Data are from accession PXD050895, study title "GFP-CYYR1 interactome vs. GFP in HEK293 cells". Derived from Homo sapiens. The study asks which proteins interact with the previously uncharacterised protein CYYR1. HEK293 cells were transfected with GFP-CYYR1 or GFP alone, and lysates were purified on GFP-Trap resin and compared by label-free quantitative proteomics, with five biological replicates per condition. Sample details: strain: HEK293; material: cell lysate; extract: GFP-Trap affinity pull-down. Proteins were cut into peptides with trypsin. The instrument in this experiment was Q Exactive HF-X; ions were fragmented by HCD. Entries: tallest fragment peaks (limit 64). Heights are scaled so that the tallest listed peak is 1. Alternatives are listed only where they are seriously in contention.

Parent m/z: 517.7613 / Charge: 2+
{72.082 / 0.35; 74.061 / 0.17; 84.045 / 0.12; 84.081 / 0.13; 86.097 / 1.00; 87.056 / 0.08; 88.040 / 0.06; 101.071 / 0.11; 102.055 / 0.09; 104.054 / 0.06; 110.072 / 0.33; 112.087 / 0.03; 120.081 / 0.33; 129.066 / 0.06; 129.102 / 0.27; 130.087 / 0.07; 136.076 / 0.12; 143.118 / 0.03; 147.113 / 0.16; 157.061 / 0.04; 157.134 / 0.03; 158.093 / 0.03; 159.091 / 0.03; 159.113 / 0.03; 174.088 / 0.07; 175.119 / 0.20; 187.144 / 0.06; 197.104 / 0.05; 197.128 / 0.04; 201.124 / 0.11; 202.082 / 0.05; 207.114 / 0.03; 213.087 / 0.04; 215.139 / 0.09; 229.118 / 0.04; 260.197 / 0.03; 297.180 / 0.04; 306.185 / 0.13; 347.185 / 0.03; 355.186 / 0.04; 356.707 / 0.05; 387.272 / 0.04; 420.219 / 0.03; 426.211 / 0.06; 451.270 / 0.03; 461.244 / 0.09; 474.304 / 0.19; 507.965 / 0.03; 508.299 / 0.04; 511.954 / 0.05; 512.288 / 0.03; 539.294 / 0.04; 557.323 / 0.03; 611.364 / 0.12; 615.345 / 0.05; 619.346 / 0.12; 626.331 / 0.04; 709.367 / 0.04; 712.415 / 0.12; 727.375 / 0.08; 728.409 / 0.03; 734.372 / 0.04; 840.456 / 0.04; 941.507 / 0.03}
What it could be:
  NSVDPDFLK - 0.99
Elemental formula: C46H71N11O16; Calculated mass: 1033.5080 Da; Explained intensity: 45%; Cleavages seen: 5 of 8; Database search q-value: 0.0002; Order taken from the database: N1-S2, P5-F7
Ions assigned:
{72.082 / 0.35 = Imm-V; 74.061 / 0.17 = ?; 84.045 / 0.12 = ?; 84.081 / 0.13 = Imm-K-NH3; 86.097 / 1.00 = Imm-L/I; 87.056 / 0.08 = a1; 88.040 / 0.06 = Imm-D; 101.071 / 0.11 = ?; 102.055 / 0.09 = ?; 104.054 / 0.06 = ?; 110.072 / 0.33 = ?; 112.087 / 0.03 = ?; 120.081 / 0.33 = Imm-F; 129.066 / 0.06 = ?; 129.102 / 0.27 = y1-H2O; 130.087 / 0.07 = y1-NH3; 136.076 / 0.12 = ?; 143.118 / 0.03 = ?; 147.113 / 0.16 = y1; 157.061 / 0.04 = ?; 157.134 / 0.03 = ?; 158.093 / 0.03 = ?; 159.091 / 0.03 = ?; 159.113 / 0.03 = ?; 174.088 / 0.07 = a2; 175.119 / 0.20 = ?; 187.144 / 0.06 = ?; 197.104 / 0.05 = ?; 197.128 / 0.04 = ?; 201.124 / 0.11 = ?; 202.082 / 0.05 = b2; 207.114 / 0.03 = ?; 213.087 / 0.04 = ?; 215.139 / 0.09 = ?; 229.118 / 0.04 = ?; 260.197 / 0.03 = y2; 297.180 / 0.04 = ?; 306.185 / 0.13 = ?; 347.185 / 0.03 = ?; 355.186 / 0.04 = ?; 356.707 / 0.05 = ?; 387.272 / 0.04 = ?; 420.219 / 0.03 = ?; 426.211 / 0.06 = ?; 451.270 / 0.03 = ?; 461.244 / 0.09 = ?; 474.304 / 0.19 = ?; 507.965 / 0.03 = ?; 508.299 / 0.04 = ?; 511.954 / 0.05 = ?; 512.288 / 0.03 = ?; 539.294 / 0.04 = ?; 557.323 / 0.03 = ?; 611.364 / 0.12 = ?; 615.345 / 0.05 = ?; 619.346 / 0.12 = y5; 626.331 / 0.04 = ?; 709.367 / 0.04 = ?; 712.415 / 0.12 = ?; 727.375 / 0.08 = ?; 728.409 / 0.03 = ?; 734.372 / 0.04 = y6; 840.456 / 0.04 = ?; 941.507 / 0.03 = ?}
Probable second peptide in the scan: GRPDLSTLTHSIVR (3+, m/z 517.96): y1 175.119, y3 387.272, b4 426.211, y4 474.304, b5 539.294, y5 611.364, y6 712.415, b7 727.375, b8 840.456, b9 941.507